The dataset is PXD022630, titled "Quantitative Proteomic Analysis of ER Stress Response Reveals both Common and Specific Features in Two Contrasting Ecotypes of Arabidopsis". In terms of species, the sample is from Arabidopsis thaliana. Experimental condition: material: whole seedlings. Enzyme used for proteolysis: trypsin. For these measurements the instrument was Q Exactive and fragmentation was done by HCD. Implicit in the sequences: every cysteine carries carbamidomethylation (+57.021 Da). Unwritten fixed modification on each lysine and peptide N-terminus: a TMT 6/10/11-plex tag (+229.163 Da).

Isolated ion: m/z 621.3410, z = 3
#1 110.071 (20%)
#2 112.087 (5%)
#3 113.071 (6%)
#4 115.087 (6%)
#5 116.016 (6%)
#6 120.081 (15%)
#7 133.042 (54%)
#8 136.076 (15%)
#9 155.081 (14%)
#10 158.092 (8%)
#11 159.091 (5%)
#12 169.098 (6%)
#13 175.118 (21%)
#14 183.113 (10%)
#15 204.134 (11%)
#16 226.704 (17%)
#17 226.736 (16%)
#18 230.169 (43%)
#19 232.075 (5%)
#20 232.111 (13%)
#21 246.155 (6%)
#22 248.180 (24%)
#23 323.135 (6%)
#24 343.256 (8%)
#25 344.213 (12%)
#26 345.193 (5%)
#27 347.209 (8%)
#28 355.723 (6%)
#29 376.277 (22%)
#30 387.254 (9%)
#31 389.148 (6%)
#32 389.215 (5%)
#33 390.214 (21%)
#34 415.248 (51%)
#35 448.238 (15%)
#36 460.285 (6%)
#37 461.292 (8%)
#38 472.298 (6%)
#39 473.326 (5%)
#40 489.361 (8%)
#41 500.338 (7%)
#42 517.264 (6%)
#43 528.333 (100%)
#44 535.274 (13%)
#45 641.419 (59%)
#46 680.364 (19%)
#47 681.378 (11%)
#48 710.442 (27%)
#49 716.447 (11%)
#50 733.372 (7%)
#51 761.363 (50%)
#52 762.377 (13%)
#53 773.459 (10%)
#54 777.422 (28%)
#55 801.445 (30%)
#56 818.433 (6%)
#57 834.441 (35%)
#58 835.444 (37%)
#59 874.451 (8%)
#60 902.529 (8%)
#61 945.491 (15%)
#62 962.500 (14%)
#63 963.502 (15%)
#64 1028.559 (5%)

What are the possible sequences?
- NALICVQGPGYITAR	99%

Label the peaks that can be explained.
immonium R-NH3 112.087; immonium C(cam) 133.042; immonium Y 136.076; int GP 155.081; y1-NH3 158.092; y1 175.118; whole tag 230.169; y2 246.155; b1 344.213; a2 387.254; y7++ 389.215; b2 415.248; y4 460.285; a3 500.338; b3 528.333; b4 641.419; y6 680.364; y6 isotope 681.378; a5 773.459; y7 777.422; b5 801.445; y8 834.441; y8 isotope 835.444; y9 962.500; y9 isotope 963.502; b7 1028.559